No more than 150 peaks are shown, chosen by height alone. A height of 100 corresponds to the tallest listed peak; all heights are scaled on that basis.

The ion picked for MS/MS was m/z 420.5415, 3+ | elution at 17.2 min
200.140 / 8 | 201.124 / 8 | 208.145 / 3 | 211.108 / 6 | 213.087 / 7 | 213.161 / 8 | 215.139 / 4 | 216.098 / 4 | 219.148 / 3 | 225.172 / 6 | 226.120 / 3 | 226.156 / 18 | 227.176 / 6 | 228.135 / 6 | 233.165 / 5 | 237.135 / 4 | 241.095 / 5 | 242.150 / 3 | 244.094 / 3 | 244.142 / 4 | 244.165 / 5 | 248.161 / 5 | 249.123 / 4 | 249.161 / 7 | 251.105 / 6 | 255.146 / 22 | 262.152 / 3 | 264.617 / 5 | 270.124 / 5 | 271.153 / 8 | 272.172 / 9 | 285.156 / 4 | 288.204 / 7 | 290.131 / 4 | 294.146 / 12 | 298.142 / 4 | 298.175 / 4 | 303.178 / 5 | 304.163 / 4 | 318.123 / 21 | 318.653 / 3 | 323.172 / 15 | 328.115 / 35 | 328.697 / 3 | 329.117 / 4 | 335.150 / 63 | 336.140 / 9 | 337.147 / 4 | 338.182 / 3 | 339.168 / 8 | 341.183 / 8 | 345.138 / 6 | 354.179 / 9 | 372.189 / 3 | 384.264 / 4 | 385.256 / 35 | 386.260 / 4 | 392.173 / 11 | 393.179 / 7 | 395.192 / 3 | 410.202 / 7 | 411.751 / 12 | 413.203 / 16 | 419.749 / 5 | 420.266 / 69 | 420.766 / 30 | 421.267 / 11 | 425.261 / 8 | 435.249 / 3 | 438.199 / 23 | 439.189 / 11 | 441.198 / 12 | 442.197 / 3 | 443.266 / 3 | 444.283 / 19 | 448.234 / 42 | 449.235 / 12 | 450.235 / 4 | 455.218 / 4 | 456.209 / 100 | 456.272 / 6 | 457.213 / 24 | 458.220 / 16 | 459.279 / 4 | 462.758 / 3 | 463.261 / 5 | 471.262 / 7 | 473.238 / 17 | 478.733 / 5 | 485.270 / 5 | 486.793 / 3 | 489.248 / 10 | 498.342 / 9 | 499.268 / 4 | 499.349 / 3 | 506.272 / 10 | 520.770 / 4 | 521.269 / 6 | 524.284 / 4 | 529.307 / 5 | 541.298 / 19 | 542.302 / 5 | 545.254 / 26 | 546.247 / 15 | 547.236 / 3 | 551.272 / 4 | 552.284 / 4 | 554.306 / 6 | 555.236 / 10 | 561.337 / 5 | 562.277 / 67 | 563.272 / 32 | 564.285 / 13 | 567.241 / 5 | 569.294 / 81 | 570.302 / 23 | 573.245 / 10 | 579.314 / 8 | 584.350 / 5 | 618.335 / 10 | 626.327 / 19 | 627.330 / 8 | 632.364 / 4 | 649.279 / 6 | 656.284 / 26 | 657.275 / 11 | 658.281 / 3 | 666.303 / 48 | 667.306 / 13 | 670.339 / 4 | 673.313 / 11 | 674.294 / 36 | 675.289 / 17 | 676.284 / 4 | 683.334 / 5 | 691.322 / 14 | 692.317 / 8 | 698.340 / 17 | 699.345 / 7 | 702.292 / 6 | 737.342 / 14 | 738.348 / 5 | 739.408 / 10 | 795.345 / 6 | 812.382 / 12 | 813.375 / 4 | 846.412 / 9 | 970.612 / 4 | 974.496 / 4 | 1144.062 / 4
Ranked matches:
1. KPDDIENLC[Carbamidomethyl]R (99%)
Modified residues: carbamidomethylation on C9 | Chemical formula: C51H86N16O19S | Intensity explained: 43% | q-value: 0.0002 | Source protein: Basic juvenile hormone-suppressible protein 1 (LOC113509921, A0A6J1WF64) | Precursor neutral mass: 1258.603 Da
Fragment matches: 335.150 (y2), 448.234 (y3), 562.277 (y4), 691.322 (y5), 226.156 (b2), 341.183 (b3), 456.209 (b4), 569.294 (b5), 698.340 (b6), 812.382 (b7), 318.123 (y2-NH3), 545.254 (y4-NH3), 673.313 (y5-H2O), 674.294 (y5-NH3), 208.145 (b2-H2O), 323.172 (b3-H2O), 438.199 (b4-H2O), 439.189 (b4-NH3), 541.298 (a5), 670.339 (a6), 200.140 (internal-NL-CO), 213.087 (internal-PD), 216.098 (internal-EN-CO), 228.135 (internal-NL), 244.094 (internal-EN), 328.115 (internal-PDD), 441.198 (internal-PDDI), 329.117 (internal-PDD isotope), 449.235 (y3 isotope), 450.235 (y3 2nd isotope), 457.213 (b4 isotope), 542.302 (a5 isotope), 570.302 (b5 isotope), 699.345 (b6 isotope)

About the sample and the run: Biological source: Galleria mellonella. Conditions of this sample: material: saliva; time: larva; medium: beeswax. The enzyme used for digestion was trypsin. The spectra were recorded on Q Exactive HF.